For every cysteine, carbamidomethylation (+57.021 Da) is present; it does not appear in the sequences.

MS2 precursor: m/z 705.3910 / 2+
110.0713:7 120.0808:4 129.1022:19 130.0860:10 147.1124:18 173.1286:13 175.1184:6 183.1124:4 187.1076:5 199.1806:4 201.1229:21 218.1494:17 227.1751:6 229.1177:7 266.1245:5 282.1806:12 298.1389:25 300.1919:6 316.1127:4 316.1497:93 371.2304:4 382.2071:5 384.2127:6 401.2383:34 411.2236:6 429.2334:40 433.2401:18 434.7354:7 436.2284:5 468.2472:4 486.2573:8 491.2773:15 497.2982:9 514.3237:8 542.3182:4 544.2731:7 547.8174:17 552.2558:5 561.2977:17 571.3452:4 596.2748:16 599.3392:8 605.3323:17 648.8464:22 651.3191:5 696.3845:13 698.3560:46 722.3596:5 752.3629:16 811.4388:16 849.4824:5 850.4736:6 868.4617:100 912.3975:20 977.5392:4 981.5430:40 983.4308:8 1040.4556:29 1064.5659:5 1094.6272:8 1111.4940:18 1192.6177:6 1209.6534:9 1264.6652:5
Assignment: LSDLLGLHQSQAK (prob. 99%)
Mods: none | Precursor mass error: +0.0 ppm | Bonds covered: 12 of 12 | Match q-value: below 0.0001 | Residues whose order the peaks leave open: none
Assignments: 147.1124 [y1]; 218.1494 [y2]; 433.2401 [y4]; 561.2977 [y5]; 698.3560 [y6]; 811.4388 [y7]; 868.4617 [y8]; 434.7354 [y8++]; 981.5430 [y9]; 491.2773 [y9++]; 1094.6272 [y10]; 547.8174 [y10++]; 1209.6534 [y11]; 605.3323 [y11++]; 648.8464 [y12++]; 201.1229 [b2]; 316.1497 [b3]; 429.2334 [b4]; 542.3182 [b5]; 599.3392 [b6]; 849.4824 [b8]; 977.5392 [b9]; 1064.5659 [b10]; 1192.6177 [b11]; 129.1022 [y1-H2O]; 130.0860 [y1-NH3]; 544.2731 [y5-NH3]; 183.1124 [b2-H2O]; 298.1389 [b3-H2O]; 411.2236 [b4-H2O]; 173.1286 [a2]; 401.2383 [a4]; 514.3237 [a5]; 571.3452 [a6]; 696.3845 [prec-H2O++]; 199.1806 [LL-CO internal]; 227.1751 [LL internal]; 229.1177 [DL internal]; 266.1245 [HQ internal]; 436.2284 [GLHQ internal]; 110.0713 [imm(H)]
Probable second peptide in the scan: VSLAGACGVGGYGSR, charge 2, m/z 705.84; its peaks: 175.1184 [y1]; 187.1076 [b2]; 300.1919 [b3]; 371.2304 [b4]; 596.2748 [y6]; 752.3629 [y8]; 912.3975 [y9]; 983.4308 [y10]; 1040.4556 [y11]; 1111.4940 [y12]

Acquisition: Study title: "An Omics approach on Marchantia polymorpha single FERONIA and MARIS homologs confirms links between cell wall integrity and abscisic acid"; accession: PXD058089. The biological material was derived from Marchantia polymorpha. The proteins had been digested by trypsin. Setup: Q Exactive Plus, HCD.